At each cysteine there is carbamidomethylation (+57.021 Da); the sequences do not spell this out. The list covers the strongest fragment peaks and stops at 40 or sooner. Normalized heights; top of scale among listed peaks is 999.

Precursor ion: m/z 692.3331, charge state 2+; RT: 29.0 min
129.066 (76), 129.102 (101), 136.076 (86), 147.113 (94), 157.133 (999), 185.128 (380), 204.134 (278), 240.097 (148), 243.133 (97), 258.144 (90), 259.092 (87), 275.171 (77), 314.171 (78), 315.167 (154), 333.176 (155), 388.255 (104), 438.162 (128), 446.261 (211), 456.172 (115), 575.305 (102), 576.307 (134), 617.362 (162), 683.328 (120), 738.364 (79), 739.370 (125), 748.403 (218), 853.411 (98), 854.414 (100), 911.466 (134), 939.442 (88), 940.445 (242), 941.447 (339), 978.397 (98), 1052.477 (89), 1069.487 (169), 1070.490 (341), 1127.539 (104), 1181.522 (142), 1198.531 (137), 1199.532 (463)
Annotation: y1 +K at 147.113, y2 +Q at 275.171, y3 +L at 388.255, y5 +TQ at 617.362, y6 +M at 748.403, y7 +Y at 911.466, y9 +DT at 1127.539, y1-H2O at 129.102, y2-NH3 at 258.144, b2-NH3 at 240.097, b4-NH3 at 456.172, b8-H2O at 978.397, precursor-H2O^2 at 683.328, imm. Y at 136.076
Ranked matches:
1) QQDTYMTQLQK, 99%
Elemental formula: C58H94N16O21S
Theoretical neutral mass: 1382.6500 Da
Mass error: +1.2 ppm
Bond coverage: 7 of 10
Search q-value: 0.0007
Order not shown by the fragments: D3-T4, T7-Q8
Further peaks fit a co-eluting peptide: ALEESNYELEGK (2+), giving b2 at 185.128, y2 at 204.134, b3 at 314.171, y3 at 333.176, y4 at 446.261, y5 at 575.305, y6 at 738.364, y8 at 939.442

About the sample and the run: Digest: trypsin. The instrument was LTQ Orbitrap Elite, and the fragmentation method was HCD.